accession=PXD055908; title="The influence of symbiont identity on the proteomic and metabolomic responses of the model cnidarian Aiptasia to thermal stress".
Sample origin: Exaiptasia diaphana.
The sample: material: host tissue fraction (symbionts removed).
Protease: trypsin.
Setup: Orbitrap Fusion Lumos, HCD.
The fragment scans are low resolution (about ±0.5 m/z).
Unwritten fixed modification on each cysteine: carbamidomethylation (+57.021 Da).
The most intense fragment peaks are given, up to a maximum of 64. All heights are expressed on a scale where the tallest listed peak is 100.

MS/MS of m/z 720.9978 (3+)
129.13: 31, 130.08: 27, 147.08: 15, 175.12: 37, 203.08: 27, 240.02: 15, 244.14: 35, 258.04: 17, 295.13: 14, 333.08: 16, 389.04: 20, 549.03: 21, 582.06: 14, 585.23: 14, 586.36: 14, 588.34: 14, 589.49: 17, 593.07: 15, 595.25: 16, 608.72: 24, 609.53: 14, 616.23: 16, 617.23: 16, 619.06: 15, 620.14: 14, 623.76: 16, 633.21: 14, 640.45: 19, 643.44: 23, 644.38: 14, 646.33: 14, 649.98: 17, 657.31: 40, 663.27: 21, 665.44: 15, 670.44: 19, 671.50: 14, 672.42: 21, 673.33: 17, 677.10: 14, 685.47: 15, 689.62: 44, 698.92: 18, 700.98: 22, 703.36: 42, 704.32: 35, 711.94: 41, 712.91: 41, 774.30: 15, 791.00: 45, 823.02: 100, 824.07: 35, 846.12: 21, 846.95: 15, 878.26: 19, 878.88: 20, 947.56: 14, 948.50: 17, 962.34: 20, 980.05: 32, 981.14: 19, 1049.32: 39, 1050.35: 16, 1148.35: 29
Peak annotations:
147.08: y1
244.14: y2
643.44: y11²⁺
823.02: y14²⁺
549.03: y14³⁺
980.05: y17²⁺
203.08: b2
389.04: b4
588.34: b11²⁺
129.13: y1-H2O
175.12: a2
700.98: y12²⁺ or b13-H2O²⁺
774.30: y13²⁺ or b14²⁺
Sequences that fit:
1. TTGEQPM(ox)DVEAENKQNEPK (probable)
Bond coverage: 7 of 18
Source protein: Heat shock 70 kDa protein 4-like (A0A913XJ67)
Protein positions: 546-564
Organism: Exaiptasia diaphana
Precursor neutral mass: 2159.972 Da